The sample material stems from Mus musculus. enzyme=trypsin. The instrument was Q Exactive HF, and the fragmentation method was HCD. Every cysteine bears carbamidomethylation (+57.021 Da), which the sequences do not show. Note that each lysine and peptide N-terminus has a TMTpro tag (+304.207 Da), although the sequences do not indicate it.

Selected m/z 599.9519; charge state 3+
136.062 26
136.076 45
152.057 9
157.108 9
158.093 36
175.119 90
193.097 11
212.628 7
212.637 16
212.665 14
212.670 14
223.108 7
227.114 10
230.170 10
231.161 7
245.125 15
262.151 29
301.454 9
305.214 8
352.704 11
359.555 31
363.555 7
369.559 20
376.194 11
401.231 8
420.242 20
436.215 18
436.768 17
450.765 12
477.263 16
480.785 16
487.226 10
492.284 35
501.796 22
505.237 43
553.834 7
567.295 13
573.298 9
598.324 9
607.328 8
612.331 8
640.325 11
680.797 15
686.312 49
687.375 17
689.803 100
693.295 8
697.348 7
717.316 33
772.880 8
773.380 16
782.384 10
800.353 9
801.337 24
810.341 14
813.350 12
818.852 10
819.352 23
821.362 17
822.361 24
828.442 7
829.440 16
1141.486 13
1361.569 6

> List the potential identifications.
DGYGGSRDSYSSSR
How sure: secure

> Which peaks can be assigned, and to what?
136.076 is immonium Y | 157.108 is y1-H2O | 158.093 is y1-NH3 | 175.119 is y1 | 245.125 is y2-NH3 | 262.151 is y2 | 305.214 is cleaved tag | 420.242 is b1 | 436.215 is y4 | 477.263 is b2 | 612.331 is a3 | 640.325 is b3 | 680.797 is y13-H2O++ | 686.312 is y6 | 689.803 is y13++ | 697.348 is b4 | 801.337 is y7 | 1141.486 is y11-NH3 | 1361.569 is y13-NH3

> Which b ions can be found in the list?
b1, b2, b3 and b4.

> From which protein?
RNA-binding motif protein, X chromosome (Rbmx, Q9WV02), residues 318 to 331 (other genes whose proteins hold it: 2).